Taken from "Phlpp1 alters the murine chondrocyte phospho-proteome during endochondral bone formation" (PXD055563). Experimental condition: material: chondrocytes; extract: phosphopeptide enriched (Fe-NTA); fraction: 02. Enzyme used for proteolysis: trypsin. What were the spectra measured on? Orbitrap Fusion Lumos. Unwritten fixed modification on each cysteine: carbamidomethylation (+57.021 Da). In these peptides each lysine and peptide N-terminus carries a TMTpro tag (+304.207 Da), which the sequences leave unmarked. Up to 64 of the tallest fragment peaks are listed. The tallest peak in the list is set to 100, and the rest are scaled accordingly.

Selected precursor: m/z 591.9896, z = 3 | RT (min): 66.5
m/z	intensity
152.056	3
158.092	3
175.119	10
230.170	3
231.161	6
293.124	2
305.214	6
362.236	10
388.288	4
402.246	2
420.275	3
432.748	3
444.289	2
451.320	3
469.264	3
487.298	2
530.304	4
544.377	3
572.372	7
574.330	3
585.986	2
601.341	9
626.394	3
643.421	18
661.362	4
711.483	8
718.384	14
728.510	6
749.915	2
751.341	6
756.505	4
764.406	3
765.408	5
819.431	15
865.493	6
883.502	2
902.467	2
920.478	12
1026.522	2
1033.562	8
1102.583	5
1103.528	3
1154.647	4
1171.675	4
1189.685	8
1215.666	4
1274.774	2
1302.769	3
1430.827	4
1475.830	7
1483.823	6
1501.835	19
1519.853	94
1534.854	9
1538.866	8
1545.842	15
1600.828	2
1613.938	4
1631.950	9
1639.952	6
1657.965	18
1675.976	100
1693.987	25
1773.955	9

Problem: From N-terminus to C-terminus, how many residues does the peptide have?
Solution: 13 amino acid residues.

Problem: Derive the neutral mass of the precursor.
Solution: Evaluating 3 × (m/z − 1.00728) gives 1772.947 Da.

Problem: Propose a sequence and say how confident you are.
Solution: RLS[+79.9663]LTTGSSIQAR [99%]

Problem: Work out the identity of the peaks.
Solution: 158.092 [y(1)-NH3]; 175.119 [y(1)]; 231.161 [b(1)^2]; 305.214 [whole tag]; 469.264 [b(5)-H2O^2]; 487.298 [y(4)]; 574.330 [y(5)]; 585.986 [precursor-H2O^3]; 643.421 [b(3)-H3PO4]; 661.362 [y(6)]; 718.384 [y(7)]; 756.505 [b(4)-H3PO4]; 819.431 [y(8)]; 902.467 [y(9)-H2O]; 920.478 [y(9)]; 1033.562 [y(10)]; 1102.583 [y(11)-H3PO4]; 1189.685 [b(9)-H3PO4]; 1215.666 [y(12)-H3PO4]; 1302.769 [b(10)-H3PO4]; 1430.827 [b(11)-H3PO4]; 1773.955 [precursor]

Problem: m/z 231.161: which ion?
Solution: What appears at m/z 231.161 is b(1)^2, namely the first residue (R), charge 2+.

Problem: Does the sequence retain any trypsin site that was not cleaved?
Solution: Uncut after R1; total 1.

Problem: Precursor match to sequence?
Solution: Theoretical m/z = 591.9896, thus error = 0.0 ppm.